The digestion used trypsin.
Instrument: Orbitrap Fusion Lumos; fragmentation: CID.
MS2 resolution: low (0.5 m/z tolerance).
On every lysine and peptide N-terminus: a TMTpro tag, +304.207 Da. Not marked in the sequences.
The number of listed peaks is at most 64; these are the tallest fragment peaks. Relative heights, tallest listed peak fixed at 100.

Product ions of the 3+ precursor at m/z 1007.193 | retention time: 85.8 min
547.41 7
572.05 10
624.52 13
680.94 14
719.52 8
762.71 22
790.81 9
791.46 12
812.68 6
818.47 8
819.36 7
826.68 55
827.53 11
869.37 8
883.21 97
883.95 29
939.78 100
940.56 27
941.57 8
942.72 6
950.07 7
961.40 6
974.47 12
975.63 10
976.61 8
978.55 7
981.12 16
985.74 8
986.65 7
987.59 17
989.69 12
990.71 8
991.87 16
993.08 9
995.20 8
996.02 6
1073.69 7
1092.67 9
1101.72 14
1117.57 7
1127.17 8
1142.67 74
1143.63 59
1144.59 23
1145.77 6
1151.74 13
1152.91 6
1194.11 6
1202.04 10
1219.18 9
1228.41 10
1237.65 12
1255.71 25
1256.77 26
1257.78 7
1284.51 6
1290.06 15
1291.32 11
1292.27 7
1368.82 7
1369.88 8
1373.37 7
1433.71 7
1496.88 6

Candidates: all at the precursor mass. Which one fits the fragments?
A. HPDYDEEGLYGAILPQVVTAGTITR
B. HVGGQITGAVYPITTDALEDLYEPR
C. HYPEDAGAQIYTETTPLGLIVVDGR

A (HPDYDEEGLYGAILPQVVTAGTITR). Matched fragment ions of the b and y series: 19 for A, 3 for B and 7 for C.

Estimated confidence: 99%
Marked peaks:
* 939.78 = b14++
* 883.21 = b13++
* 1142.67 = y11
* 1143.63 = y11 M+1
* 826.68 = b12++
* 1256.77 = b21-H2O++
* 1255.71 = y12
* 762.71 = b10++
* 1290.06 = y24++
* 680.94 = b9++
* 1101.72 = b17++
* 624.52 = b8++
* 572.05 = y11++
* 1202.04 = b19++
* 1092.67 = b17-H2O++
* 790.81 = b11++
* 719.52 = y7
* 818.47 = y8
* 547.41 = y5
* 1368.82 = y13
* 1496.88 = y15